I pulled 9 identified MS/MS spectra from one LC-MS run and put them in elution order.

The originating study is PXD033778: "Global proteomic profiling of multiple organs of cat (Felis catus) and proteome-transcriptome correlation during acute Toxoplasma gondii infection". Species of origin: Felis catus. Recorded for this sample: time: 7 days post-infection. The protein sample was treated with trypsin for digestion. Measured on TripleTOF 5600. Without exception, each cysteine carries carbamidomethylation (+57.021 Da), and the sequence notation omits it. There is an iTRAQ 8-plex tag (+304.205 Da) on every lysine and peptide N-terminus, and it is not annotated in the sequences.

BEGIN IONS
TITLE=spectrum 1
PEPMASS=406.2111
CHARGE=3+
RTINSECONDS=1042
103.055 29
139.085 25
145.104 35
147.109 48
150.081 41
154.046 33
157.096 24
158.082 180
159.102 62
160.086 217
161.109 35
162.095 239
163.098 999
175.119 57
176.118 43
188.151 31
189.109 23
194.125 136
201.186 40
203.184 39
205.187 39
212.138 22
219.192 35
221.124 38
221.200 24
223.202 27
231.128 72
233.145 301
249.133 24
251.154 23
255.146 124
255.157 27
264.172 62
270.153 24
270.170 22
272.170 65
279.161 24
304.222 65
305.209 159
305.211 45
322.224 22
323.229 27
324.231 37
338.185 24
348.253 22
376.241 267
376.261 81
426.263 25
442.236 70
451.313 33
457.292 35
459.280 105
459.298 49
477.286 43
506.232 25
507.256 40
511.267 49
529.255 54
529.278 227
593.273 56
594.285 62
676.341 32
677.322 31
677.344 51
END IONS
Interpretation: ATFSSM(ox)PR
Conf.: 90%
Modifications: oxidation on M6
Formula: C45[13C]7H85N14[15N]O16S
Precursor error: -9.0 ppm
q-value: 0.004
Protein's organism: Felis catus
Fragment annotation: 175.119 y1, 255.146 y2-NH3, 272.170 y2, 305.211 tag ion, 348.253 a1, 459.280 b2-H2O, 506.232 y4, 593.273 y5, 676.341 y6-CH4SO

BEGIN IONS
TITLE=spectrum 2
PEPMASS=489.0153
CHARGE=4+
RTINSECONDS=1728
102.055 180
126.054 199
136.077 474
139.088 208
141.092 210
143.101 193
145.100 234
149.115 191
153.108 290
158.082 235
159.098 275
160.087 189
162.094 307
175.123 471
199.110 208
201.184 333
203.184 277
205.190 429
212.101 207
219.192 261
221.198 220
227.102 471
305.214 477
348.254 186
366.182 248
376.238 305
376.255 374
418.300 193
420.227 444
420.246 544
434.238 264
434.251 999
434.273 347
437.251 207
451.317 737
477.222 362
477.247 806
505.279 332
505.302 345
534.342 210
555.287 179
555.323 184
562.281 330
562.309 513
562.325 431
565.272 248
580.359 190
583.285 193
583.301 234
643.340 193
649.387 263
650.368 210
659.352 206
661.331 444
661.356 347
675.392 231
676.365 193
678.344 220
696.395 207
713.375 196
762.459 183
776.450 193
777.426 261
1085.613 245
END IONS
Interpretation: EQLEPPEIDM(ox)K
Conf.: 90%
Modifications: oxidation on M10
Formula: C71[13C]14H141N19[15N]2O28S
Precursor error: -3.3 ppm
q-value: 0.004
Protein's organism: Felis catus
Fragment annotation: 102.055 immonium E, 434.251 b1, 451.317 y1, 562.309 b2, 675.392 b3, 713.375 y3, 762.459 y4-CH4SO

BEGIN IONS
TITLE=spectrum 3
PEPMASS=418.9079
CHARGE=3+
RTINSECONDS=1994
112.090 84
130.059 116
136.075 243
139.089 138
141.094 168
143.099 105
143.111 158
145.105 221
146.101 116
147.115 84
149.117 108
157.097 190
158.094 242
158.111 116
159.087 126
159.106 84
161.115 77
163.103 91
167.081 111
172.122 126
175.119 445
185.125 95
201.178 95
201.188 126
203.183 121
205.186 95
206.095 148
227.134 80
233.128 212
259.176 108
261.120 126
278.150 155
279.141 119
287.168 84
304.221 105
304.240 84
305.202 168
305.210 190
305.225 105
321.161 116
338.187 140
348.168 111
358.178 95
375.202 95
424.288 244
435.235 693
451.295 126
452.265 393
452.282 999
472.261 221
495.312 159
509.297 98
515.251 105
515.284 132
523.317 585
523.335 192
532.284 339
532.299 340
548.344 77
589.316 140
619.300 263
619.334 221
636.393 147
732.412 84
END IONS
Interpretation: FALSPPYR
Conf.: 99%
Modifications: only the fixed ones
Formula: C53[13C]7H91N14[15N]O14
Precursor error: -4.5 ppm
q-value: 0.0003
Protein's organism: Felis catus
Fragment annotation: 136.075 immonium Y, 158.094 y1-NH3, 175.119 y1, 305.210 tag ion, 321.161 y2-NH3, 338.187 y2, 358.178 PPY internal, 424.288 a1, 435.235 y3, 452.282 b1, 523.317 b2, 532.284 y4, 636.393 b3, 732.412 y6

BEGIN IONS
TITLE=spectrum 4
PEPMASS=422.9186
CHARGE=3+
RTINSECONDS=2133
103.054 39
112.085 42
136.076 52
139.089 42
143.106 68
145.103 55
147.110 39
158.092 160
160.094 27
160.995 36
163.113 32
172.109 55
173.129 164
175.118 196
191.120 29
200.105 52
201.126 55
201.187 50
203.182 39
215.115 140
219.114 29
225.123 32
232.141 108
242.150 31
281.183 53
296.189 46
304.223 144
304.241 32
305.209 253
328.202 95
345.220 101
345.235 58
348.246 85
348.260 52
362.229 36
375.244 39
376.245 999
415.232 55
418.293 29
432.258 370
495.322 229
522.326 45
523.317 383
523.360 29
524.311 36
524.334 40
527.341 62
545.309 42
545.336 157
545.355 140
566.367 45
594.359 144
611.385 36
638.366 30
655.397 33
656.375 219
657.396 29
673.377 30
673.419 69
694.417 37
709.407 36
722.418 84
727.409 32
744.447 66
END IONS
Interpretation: AFAQLSLGR
Conf.: 99%
Modifications: only the fixed ones
Formula: C50[13C]7H95N16[15N]O15
Precursor error: -4.7 ppm
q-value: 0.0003
Protein's organism: Felis catus
Fragment annotation: 158.092 y1-NH3, 172.109 AQ-CO internal, 175.118 y1, 191.120 FA-CO internal, 200.105 AQ internal, 215.115 y2-NH3, 219.114 FA internal, 232.141 y2, 242.150 QL internal, 328.202 y3-NH3, 345.220 y3, 348.260 a1, 376.245 b1, 415.232 y4-NH3, 432.258 y4, 495.322 a2, 523.317 b2, 545.336 y5, 566.367 a3, 594.359 b3, 655.397 y6-H2O, 656.375 y6-NH3, 694.417 a4, 722.418 b4, 727.409 y7-NH3, 744.447 y7

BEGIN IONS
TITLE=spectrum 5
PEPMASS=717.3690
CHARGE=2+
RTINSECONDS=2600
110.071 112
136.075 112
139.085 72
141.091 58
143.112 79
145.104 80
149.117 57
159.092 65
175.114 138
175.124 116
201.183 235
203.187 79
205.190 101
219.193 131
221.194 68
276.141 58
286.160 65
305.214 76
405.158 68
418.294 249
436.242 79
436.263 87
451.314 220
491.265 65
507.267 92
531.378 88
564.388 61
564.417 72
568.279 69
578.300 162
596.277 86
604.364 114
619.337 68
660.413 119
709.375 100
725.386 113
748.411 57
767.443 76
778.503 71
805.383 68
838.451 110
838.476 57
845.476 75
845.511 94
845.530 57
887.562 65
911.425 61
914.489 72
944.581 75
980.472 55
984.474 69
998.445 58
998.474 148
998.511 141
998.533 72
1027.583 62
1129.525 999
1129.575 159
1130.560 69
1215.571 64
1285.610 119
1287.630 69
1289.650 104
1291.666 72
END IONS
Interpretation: MCLFAGFQR
Conf.: 90%
Modifications: only the fixed ones
Formula: C57[13C]7H100N17[15N]O15S2
Precursor error: -1.9 ppm
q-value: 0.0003
Protein's organism: Felis catus
Fragment annotation: 436.242 b1, 507.267 y4, 568.279 a2, 578.300 y5, 596.277 b2, 709.375 b3, 725.386 y6, 838.451 y7, 984.474 b6, 998.474 y8

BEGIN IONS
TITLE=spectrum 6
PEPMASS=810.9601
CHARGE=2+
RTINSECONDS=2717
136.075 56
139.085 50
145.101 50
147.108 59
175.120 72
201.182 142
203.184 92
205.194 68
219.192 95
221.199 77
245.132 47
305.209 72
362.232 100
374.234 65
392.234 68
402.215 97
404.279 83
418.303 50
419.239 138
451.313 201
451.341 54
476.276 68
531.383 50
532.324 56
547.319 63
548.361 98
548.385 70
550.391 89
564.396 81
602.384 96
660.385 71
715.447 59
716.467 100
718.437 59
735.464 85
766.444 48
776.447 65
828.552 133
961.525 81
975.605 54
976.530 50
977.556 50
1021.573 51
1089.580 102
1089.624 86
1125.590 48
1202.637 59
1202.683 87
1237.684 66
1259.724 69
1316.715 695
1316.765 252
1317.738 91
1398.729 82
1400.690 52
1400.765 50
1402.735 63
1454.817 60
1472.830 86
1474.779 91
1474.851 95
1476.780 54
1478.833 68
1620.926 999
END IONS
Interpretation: GGGAIGQMLLPFR
Conf.: 99%
Modifications: only the fixed ones
Formula: C66[13C]7H121N20[15N]O18S
Precursor error: -4.2 ppm
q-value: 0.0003
Protein's organism: Felis catus
Fragment annotation: 175.120 y1, 362.232 b1, 402.215 y3-NH3, 419.239 y3, 476.276 b3, 532.324 y4, 547.319 b4, 660.385 b5, 776.447 y6, 961.525 y8, 976.530 b8, 1202.683 b10, 1620.926 prec

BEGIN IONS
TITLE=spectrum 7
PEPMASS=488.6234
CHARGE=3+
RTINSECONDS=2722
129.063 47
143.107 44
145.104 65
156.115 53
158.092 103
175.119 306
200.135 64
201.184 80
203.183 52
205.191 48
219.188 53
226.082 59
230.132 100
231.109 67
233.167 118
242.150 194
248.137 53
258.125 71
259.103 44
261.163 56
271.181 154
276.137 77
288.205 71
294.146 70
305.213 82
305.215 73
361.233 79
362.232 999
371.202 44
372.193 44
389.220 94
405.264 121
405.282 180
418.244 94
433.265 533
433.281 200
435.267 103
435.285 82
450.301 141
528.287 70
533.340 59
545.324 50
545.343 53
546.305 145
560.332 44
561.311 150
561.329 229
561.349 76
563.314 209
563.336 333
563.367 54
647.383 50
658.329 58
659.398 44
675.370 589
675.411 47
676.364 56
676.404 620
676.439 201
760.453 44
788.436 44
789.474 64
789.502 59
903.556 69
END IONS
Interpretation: GAQNLLQFLR
Conf.: 99%
Modifications: only the fixed ones
Formula: C59[13C]7H110N19[15N]O17
Precursor error: -5.4 ppm
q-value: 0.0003
Protein's organism: Felis catus
Fragment annotation: 158.092 y1-NH3, 175.119 y1, 242.150 LQ internal, 271.181 y2-NH3, 288.205 y2, 305.213 tag ion, 362.232 b1, 389.220 LQF internal, 405.282 a2, 418.244 y3-NH3, 433.265 b2, 435.267 y3, 533.340 a3, 546.305 y4-NH3, 561.329 b3, 563.336 y4, 659.398 y5-NH3, 675.370 b4, 676.404 y5, 789.502 y6, 903.556 y7

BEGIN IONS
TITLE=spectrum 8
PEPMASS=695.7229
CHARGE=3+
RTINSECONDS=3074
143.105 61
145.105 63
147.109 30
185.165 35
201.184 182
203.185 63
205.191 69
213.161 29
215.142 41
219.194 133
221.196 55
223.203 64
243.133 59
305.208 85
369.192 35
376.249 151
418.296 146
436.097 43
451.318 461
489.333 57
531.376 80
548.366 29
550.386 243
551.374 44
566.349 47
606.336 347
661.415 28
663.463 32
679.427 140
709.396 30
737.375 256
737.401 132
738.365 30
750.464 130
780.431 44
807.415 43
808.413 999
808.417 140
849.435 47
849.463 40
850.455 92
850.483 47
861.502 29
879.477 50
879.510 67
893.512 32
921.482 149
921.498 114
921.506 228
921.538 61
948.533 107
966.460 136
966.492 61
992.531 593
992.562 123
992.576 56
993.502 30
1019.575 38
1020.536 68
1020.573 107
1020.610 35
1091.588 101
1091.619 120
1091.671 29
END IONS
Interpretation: LICCDILDVLDK
Conf.: 90%
Modifications: only the fixed ones
Formula: C77[13C]14H157N21[15N]2O27S2
Precursor error: -0.1 ppm
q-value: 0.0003
Protein's organism: Felis catus
Fragment annotation: 418.296 b1, 451.318 y1, 531.376 b2, 566.349 y2, 661.415 y3-H2O, 679.427 y3, 893.512 y5, 966.460 b5

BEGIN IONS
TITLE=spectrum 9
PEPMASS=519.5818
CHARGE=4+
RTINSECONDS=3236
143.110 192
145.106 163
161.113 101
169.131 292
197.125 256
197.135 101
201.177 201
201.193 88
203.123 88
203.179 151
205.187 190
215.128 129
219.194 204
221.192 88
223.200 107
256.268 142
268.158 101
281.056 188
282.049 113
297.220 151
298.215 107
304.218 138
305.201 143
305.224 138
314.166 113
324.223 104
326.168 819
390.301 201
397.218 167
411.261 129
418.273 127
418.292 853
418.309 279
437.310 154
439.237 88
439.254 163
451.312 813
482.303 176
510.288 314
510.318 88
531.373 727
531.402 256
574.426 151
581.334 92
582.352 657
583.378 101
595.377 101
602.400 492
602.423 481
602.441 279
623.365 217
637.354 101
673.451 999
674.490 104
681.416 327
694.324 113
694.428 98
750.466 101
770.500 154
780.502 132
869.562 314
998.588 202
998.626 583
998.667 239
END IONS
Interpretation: ILAAPVELALVVMK
Conf.: 99%
Modifications: only the fixed ones
Formula: C83[13C]14H171N21[15N]2O23S
Precursor error: -3.3 ppm
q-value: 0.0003
Protein's organism: Felis catus
Fragment annotation: 169.131 PV-CO internal, 197.125 PV internal, 314.166 ELA internal, 326.168 PVE internal, 390.301 a1, 418.292 b1, 439.254 PVEL internal, 451.312 y1, 510.288 PVELA internal, 531.373 b2, 574.426 a3, 582.352 y2, 602.423 b3, 673.451 b4, 681.416 y3, 770.500 b5, 780.502 y4, 869.562 b6, 998.626 b7